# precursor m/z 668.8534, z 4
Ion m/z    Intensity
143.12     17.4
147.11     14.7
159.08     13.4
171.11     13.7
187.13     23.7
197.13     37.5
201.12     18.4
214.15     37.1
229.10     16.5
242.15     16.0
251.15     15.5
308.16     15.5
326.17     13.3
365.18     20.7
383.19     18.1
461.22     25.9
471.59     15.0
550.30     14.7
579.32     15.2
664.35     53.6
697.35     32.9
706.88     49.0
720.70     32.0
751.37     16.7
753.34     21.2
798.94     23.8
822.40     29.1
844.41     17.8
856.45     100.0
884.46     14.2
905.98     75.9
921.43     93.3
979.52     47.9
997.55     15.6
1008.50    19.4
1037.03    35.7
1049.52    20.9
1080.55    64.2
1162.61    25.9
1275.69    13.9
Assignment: QLTGLSDFVDAIHLLKPASTAMTDK
Confidence: 99%
Also possible: none found
Modified residues: none; Calculated monoisotopic mass: 2671.3891 Da; Intensity explained: 78%; Cleavages seen: 14 of 24; Observed mass: 2671.384 Da; Order not fixed by the main ion series: Q1-L2, T3-L5, A11-I12, P17-A18, S19-D24
Fragment ions:
int GL-CO 143.12
y1 147.11
int GL 171.11
int LS 201.12
a2 214.15
b2 242.15
int IH 251.15
b3-NH3 326.17
b4-NH3 383.19
y9(2+) 461.22
y13(3+) 471.59
prec-H2O(4+) 664.35
b7-H2O 697.35
y13(2+) 706.88
y20(3+) 720.70
y7 753.34
y15(2+) 798.94
b8-H2O 844.41
y16(2+) 856.45
y17(2+) 905.98
y9 921.43
y18(2+) 979.52
y19(2+) 1037.03
y10 1049.52
y20(2+) 1080.55
y11 1162.61
y12 1275.69

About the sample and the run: Species sampled: Arabidopsis thaliana. Sample details: strain: PSB-D; material: cell suspension culture. The sample was digested using trypsin. Instrument = Q Exactive.